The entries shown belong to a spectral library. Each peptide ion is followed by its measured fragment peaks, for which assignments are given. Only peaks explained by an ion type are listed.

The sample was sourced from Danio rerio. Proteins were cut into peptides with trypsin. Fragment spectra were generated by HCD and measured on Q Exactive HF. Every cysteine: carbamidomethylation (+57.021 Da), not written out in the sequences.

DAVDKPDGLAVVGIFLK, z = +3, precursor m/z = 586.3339
[1228.7280] 18 y12
[982.4802] 45 b10
[912.4512] 20 b9 isotope
[911.4447] 18 b9
[846.5440] 24 y8
[798.3669] 32 b8
[775.5088] 34 y7
[676.4402] 84 y6
[626.3159] 18 b6
[614.8625] 16 y12 2+
[577.3710] 87 y5
[407.2648] 25 y3
[318.1813] 17 GIF internal
[260.1966] 30 y2
[244.1301] 23 DK internal
[187.0712] 47 b2
[171.1135] 17 AV internal
[159.0773] 75 a2
[147.1129] 44 y1
[143.1179] 35 AV-CO internal
[130.0867] 22 y1-NH3
[129.1025] 65 y1-H2O
[120.0812] 100 immonium F
How sure: secure

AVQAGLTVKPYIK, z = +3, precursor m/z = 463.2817
[1018.6315] 11 y9
[848.5245] 17 y7
[747.4774] 8 y6
[648.4097] 14 y5
[609.3644] 8 y11 2+
[600.8575] 35 y11-NH3 2+
[600.3613] 22 y11-H2O 2+
[545.3381] 13 y10 2+
[520.3148] 25 y4
[509.8199] 9 y9 2+
[502.3029] 10 y4-H2O
[424.7670] 9 y7 2+
[299.1721] 5 b3
[260.1986] 9 y2
[257.1254] 5 QAG internal
[228.1343] 5 VQ internal
[201.1229] 10 TV internal
[200.1035] 9 QA internal
[173.1289] 29 TV-CO internal
[172.1089] 9 QA-CO internal
[171.1129] 26 b2
[147.1131] 32 y1
[143.1181] 100 a2
[130.0865] 16 y1-NH3
[129.1027] 29 y1-H2O
How sure: secure